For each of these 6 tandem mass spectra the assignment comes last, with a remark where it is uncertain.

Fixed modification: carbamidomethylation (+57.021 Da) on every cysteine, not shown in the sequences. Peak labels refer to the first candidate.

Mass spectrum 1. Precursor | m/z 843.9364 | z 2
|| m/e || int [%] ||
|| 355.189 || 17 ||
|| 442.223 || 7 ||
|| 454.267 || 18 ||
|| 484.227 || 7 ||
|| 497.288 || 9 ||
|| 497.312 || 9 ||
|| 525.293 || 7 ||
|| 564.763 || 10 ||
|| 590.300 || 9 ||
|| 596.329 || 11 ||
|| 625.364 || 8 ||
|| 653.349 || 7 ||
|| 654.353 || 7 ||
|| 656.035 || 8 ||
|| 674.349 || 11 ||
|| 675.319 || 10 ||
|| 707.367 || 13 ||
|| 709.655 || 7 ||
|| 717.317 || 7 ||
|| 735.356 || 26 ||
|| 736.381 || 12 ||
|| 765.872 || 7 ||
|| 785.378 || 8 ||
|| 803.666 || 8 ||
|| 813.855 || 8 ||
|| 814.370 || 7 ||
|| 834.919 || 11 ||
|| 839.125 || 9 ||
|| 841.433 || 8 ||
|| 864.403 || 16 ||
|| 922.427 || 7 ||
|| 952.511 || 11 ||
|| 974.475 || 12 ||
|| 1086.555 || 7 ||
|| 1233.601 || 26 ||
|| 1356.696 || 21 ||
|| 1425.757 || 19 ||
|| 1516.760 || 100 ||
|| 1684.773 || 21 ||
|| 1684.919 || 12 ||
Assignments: none
First choice: none found

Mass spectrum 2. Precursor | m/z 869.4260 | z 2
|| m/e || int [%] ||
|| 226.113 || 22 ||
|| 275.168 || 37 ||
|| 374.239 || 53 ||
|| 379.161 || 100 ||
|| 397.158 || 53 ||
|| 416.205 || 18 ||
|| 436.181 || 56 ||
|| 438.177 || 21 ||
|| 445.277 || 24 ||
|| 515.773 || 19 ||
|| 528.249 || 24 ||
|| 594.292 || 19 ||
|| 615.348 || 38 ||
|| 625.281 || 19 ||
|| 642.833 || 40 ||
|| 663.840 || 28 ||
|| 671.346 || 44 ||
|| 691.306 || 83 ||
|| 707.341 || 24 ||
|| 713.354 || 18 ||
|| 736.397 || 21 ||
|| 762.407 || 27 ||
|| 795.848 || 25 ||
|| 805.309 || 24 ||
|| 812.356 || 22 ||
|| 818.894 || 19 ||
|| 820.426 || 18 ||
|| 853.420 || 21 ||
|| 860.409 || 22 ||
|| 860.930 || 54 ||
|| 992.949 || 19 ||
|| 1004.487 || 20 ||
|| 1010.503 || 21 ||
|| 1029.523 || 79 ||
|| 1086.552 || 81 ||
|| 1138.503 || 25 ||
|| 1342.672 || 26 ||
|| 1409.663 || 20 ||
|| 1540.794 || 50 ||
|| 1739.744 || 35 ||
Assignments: none
First choice: no confident match

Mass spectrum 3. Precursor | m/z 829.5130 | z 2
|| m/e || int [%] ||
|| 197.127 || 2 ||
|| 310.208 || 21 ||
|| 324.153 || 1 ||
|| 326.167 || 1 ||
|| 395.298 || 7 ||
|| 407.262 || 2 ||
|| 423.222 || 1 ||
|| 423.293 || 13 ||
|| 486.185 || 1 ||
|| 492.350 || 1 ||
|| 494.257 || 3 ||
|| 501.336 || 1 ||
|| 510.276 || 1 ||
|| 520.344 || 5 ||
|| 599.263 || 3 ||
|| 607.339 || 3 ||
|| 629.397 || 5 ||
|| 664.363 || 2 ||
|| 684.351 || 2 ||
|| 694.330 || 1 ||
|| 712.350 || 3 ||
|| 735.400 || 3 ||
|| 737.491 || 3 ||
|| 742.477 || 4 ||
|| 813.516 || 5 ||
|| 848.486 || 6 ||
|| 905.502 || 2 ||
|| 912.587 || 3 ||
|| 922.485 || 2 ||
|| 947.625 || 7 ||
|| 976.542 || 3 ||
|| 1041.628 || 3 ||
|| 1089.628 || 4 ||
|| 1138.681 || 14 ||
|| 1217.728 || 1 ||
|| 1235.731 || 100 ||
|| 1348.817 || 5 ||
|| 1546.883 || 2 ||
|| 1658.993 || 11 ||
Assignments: 197.127 -> b2, 310.208 -> b3, 324.153 -> internal PPE, 326.167 -> internal PEV, 395.298 -> a4, 407.262 -> y9++, 423.222 -> internal PPEV, 423.293 -> b4, 492.350 -> a5, 494.257 -> internal PPEVA, 501.336 -> y5, 520.344 -> b5, 607.339 -> internal PPEVAI, 629.397 -> y7, 742.477 -> y8, 813.516 -> y9, 912.587 -> y10, 1041.628 -> y11, 1138.681 -> y12, 1217.728 -> y13-H2O, 1235.731 -> y13, 1348.817 -> y14
First choice: PVILPPEVAIGALGAIK (90%)
Cleavages seen: 10 of 16; Residues the ladder does not order: P1-V2, G11-A12, L13-K17

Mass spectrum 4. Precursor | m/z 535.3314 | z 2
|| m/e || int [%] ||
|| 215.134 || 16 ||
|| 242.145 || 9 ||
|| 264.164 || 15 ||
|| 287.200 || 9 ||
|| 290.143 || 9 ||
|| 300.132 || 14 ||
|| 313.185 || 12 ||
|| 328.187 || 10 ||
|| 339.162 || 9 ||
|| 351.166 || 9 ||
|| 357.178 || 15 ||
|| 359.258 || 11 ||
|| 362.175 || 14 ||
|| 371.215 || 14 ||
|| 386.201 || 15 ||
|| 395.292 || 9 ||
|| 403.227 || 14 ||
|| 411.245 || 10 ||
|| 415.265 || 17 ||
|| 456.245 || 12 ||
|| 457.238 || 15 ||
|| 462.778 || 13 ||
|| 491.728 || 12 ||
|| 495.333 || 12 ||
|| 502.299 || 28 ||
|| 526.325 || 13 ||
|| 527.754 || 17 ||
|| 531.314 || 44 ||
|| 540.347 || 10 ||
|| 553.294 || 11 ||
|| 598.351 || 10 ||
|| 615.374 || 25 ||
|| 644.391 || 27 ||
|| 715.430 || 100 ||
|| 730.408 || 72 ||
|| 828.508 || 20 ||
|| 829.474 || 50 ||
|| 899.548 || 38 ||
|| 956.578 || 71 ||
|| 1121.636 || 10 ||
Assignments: none
First choice: no confident match

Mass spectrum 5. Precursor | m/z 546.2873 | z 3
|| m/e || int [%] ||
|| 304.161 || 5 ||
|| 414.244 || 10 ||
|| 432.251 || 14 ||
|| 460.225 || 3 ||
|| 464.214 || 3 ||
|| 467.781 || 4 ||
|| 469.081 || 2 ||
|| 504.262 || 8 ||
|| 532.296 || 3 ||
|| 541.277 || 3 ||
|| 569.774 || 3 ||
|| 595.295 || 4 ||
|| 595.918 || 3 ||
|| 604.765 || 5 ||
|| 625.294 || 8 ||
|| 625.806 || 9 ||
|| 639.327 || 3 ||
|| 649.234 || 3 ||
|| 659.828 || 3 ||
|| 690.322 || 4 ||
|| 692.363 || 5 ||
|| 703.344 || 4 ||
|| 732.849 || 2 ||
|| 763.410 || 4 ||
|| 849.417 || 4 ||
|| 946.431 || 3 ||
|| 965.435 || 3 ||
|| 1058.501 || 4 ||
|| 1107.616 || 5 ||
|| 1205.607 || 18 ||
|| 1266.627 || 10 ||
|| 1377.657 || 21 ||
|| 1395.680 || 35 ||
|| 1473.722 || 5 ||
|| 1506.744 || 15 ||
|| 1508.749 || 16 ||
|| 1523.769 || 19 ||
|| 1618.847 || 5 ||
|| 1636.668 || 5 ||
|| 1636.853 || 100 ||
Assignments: none
First choice: no confident match

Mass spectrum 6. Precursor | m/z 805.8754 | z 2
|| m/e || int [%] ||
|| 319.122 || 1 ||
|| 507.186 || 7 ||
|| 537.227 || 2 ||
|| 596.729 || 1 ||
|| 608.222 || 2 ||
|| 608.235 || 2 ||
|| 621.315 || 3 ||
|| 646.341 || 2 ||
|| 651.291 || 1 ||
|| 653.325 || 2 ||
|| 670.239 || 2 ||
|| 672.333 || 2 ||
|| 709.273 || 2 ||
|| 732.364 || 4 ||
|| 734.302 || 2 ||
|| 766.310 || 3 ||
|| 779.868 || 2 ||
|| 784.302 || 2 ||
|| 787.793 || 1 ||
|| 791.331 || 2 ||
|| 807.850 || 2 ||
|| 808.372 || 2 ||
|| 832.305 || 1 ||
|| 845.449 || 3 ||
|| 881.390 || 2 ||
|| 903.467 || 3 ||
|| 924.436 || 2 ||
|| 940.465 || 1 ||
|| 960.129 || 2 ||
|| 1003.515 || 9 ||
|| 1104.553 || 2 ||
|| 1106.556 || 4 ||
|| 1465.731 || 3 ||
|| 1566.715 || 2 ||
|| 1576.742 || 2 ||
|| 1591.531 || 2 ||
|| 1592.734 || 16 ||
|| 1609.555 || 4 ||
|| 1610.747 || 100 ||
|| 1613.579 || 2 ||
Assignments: none
First choice: no peptide assigned

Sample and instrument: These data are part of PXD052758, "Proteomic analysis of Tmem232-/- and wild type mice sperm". Species sampled: Mus musculus. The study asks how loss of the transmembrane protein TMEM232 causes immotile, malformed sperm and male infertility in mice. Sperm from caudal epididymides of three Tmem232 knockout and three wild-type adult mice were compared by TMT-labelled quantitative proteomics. Protease used: trypsin. Mass spectrometer: timsTOF Pro. Where isotope peaks gave a fragment's charge, it was converted to its singly charged m/z.